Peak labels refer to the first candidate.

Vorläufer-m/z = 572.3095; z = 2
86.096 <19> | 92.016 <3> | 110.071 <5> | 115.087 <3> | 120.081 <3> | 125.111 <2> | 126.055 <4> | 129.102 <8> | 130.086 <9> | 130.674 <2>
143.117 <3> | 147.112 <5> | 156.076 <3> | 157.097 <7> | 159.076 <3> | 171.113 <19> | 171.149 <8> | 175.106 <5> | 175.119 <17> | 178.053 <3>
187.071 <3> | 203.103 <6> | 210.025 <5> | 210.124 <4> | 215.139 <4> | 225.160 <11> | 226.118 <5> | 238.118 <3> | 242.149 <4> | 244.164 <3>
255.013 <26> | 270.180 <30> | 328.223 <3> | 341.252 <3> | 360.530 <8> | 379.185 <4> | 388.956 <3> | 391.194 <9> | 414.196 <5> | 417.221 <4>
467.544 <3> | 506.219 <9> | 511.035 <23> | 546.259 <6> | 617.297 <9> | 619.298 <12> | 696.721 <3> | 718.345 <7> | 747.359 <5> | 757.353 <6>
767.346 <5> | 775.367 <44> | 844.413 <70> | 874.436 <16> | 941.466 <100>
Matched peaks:
  86.10 immonium L/I
  143.12 a_2
  171.11 b_2
  175.12 y_1
  270.18 b_3
  379.19 y_7-18^2
  417.22 y_3
  546.26 y_4
  617.30 y_5
  718.35 y_6
  757.35 y_7-18
  775.37 y_7
  874.44 y_8
Sequence: IGVVGTAEQNR (confidence 99%)
PTMs: none; Chemical formula: C47H82N16O17; Error: +0.1 ppm; Matched intensity: 31%; Neutral mass: 1142.604 Da; Peptide ends: one end was not made by the enzyme; Residues the ladder does not order: I1-G2, Q9-N10

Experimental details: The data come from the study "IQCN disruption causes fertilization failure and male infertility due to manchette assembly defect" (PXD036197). Sample organism: Mus musculus. Sample details: strain: C57BL/6J; material: testis; time: 8 weeks of age; extract: calmodulin immunoprecipitation eluate. Proteolytic enzyme: trypsin. What were the spectra measured on? Q Exactive HF. Fragment m/z values are singly charged equivalents where a charge could be assigned, and as recorded otherwise.